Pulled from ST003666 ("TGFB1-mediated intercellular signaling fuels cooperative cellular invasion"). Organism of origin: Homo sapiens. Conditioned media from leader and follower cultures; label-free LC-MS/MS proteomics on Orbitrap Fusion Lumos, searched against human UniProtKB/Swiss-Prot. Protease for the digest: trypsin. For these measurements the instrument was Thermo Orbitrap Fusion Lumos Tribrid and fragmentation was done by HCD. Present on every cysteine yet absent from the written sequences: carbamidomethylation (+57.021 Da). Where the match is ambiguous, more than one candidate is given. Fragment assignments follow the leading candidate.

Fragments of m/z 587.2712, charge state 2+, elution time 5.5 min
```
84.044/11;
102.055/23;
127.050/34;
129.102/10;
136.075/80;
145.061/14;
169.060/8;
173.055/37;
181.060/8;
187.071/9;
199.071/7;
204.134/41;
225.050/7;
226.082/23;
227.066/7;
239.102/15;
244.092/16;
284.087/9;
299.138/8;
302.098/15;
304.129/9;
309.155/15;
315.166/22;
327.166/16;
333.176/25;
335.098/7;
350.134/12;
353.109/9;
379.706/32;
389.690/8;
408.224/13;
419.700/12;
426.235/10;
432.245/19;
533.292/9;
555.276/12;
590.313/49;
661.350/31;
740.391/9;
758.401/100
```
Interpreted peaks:
204.134	y2 +GK
333.176	y3 +E
432.245	y4 +V
533.292	y5 +T
590.313	y6 +G
661.350	y7 +A
758.401	y8 +P
379.706	y8 2+
173.055	b2 +GD
302.098	b3 +E
129.102	y1-H2O
315.166	y3-H2O
740.391	y8-H2O
284.087	b3-H2O
145.061	a2
169.060	int EG-H2O
187.071	int EG
226.082	int EN-H2O
244.092	int EN
327.166	int PAGT
426.235	int PAGTV
555.276	int PAGTVE
84.044	E-H2O immonium
102.055	E immonium
Call: GDENPAGTVEGK
Posterior probability: 99%
Modifications: none
Calculated mass: 1172.5309 Da
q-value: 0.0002
Protein match: C-type lectin domain family 11 member A (CLEC11A, Q9Y240)
Position in protein: 62-73
Protein's organism: Homo sapiens
Observed mass: 1172.528 Da